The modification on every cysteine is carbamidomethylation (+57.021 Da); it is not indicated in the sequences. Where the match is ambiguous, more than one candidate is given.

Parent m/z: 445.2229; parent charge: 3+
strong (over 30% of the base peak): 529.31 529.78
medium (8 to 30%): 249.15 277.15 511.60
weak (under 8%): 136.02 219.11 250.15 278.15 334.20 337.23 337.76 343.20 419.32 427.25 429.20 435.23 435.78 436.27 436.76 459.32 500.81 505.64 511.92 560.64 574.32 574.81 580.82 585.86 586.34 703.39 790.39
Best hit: YLGLPSEDHFR
Estimated confidence: very strong
Formula: C61H88N16O18
Monoisotopic mass: 1332.6463 Da
Error: +0.5 ppm
Share of listed intensity explained: 62%
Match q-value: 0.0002
Taxon: Acidithiobacillus caldus
Fragment assignments: {"a2": 249.15, "b2": 277.15, "b3": 334.20, "a4": 419.32, "y7-H2O++": 435.23, "y3": 459.32, "y8++": 500.81, "y9++": 529.31, "y4": 574.32, "y10++": 585.86, "y5": 703.39, "y6": 790.39}

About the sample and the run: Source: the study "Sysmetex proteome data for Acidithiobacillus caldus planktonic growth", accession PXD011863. This sample is of Acidithiobacillus caldus origin. Conditions of this sample: material: planktonic cells. The peptides result from digestion with trypsin. Acquired on LTQ Orbitrap Elite. Expect fragment mass errors of up to 0.5 m/z.